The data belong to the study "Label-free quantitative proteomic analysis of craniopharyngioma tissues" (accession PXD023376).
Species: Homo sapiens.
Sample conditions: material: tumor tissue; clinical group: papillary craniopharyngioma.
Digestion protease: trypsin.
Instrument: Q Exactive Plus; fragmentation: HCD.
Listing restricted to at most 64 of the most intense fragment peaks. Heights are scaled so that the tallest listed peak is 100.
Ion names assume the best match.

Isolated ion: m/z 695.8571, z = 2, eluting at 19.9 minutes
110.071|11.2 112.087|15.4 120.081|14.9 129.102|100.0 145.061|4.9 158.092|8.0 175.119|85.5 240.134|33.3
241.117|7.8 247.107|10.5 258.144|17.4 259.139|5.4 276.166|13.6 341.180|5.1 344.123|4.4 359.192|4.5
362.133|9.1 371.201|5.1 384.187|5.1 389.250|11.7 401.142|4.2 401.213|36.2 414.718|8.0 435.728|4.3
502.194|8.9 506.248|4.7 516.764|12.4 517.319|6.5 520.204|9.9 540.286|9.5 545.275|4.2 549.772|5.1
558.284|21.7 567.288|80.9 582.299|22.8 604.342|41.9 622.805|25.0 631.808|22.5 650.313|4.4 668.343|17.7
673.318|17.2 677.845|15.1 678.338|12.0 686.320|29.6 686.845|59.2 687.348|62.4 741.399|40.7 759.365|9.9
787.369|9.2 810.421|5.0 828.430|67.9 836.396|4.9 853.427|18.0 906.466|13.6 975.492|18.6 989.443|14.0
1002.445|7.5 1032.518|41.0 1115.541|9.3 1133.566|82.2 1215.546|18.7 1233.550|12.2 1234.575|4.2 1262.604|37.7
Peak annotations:
175.119 → y1
276.166 → y2
389.250 → y3
604.342 → y5
741.399 → y6
371.201 → y6(2+)
828.430 → y7
414.718 → y7(2+)
975.492 → y8
1032.518 → y9
516.764 → y9(2+)
1133.566 → y10
567.288 → y10(2+)
1262.604 → y11
631.808 → y11(2+)
258.144 → b2
359.192 → b3
650.313 → b6
787.369 → b7
1115.541 → b10
558.284 → b10(2+)
158.092 → y1-17
259.139 → y2-17
810.421 → y7-18
622.805 → y11-18(2+)
240.134 → b2-18
241.117 → b2-17
341.180 → b3-18
545.275 → b5-18
686.845 → precursor-18(2+)
687.348 → precursor-17(2+)
110.071 → immonium H
112.087 → immonium R-17
120.081 → immonium F
Best candidate: KETGFSHSQITR, 99%
Precursor error: -0.3 ppm; Intensity explained: 67%; Bonds covered: 10 of 11; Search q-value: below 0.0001; Taxon: Homo sapiens; Observed mass: 1389.700 Da